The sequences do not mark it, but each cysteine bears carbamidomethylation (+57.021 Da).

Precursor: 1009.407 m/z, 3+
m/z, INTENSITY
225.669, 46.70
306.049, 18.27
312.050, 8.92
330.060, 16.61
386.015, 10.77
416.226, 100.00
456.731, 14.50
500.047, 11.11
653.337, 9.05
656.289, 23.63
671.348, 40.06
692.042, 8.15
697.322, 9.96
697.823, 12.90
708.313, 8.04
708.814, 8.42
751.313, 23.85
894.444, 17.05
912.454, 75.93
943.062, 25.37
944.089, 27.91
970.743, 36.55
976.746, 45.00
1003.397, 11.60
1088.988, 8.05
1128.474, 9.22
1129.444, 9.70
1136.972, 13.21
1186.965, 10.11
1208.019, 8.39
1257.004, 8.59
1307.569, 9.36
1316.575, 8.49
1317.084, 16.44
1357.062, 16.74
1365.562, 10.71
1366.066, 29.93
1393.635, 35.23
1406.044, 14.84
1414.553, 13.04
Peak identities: y_4 = 416.226, y_7 = 671.348, y_10 = 912.454, y_10++ = 456.731, y_27++ = 1414.553, y_7-H2O = 653.337, y_10-H2O = 894.444, y_27-H3PO4++ = 1365.562, y_27-NH3++ = 1406.044, b_22-H3PO4++ = 1129.444, b_25-H3PO4++ = 1257.004, p-H3PO4+++ = 976.746, p-H2O+++ = 1003.397, y_27-H3PO4++ isotope = 1366.066
Peptide call: TPPS(+79.97)S(+79.97)GEPPKSGDRSGYSS(+79.97)PGSPGTPGSR (0.15); or TPPSS(+79.97)GEPPKS(+79.97)GDRSGYSS(+79.97)PGSPGTPGSR (0.15); or TPPS(+79.97)SGEPPKS(+79.97)GDRSGYSS(+79.97)PGSPGTPGSR (0.10); or another sequence or form (0.60)
The doubt is over which residue is modified.

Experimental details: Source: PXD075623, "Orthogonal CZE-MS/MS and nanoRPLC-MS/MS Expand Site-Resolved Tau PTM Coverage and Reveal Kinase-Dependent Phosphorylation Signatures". In terms of species, the sample is from Homo sapiens. The sample: material: recombinant tau protein; treatment: GSK3β in vitro phosphorylation; tau isoform: 0N3R. Peptides were generated by digestion with trypsin. Spectra were acquired by HCD fragmentation; the instrument was Orbitrap Exploris 480.